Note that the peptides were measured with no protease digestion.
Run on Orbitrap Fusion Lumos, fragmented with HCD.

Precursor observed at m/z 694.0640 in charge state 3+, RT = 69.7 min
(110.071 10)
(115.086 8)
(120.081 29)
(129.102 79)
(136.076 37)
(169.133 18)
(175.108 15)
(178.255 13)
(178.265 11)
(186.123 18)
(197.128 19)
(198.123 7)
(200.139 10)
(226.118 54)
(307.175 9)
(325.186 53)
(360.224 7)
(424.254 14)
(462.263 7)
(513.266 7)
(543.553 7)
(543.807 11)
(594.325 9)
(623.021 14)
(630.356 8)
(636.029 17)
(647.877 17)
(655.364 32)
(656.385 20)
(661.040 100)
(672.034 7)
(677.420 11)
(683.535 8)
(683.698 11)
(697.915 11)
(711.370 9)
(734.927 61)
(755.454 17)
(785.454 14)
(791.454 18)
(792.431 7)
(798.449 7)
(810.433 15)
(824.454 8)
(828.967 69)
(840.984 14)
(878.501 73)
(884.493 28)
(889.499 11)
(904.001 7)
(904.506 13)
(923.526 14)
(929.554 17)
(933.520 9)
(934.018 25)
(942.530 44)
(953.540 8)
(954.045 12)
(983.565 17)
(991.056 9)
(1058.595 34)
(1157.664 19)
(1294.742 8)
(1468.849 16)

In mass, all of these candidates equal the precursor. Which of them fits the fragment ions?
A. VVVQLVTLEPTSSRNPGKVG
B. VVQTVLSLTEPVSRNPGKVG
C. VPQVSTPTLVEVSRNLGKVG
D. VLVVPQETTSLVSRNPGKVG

Option C.

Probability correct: 0.99
Marked peaks:
175.108 → y2
360.224 → y4
929.554 → y9
1058.595 → y10
1157.664 → y11
1468.849 → y14
734.927 → y14 2+
785.454 → y15 2+
828.967 → y16 2+
878.501 → y17 2+
942.530 → y18 2+
991.056 → y19 2+
661.040 → y19 3+
197.128 → b2
325.186 → b3
424.254 → b4
810.433 → b8
923.526 → b9
889.499 → b17 2+
953.540 → b18 2+
933.520 → y18-H2O 2+
934.018 → y18-NH3 2+
307.175 → b3-H2O
594.325 → b6-H2O
792.431 → b8-H2O
169.133 → a2
186.123 → GK internal
198.123 → PQ-CO internal
226.118 → PQ internal
513.266 → PQVST internal
954.045 → b18 2+ M+1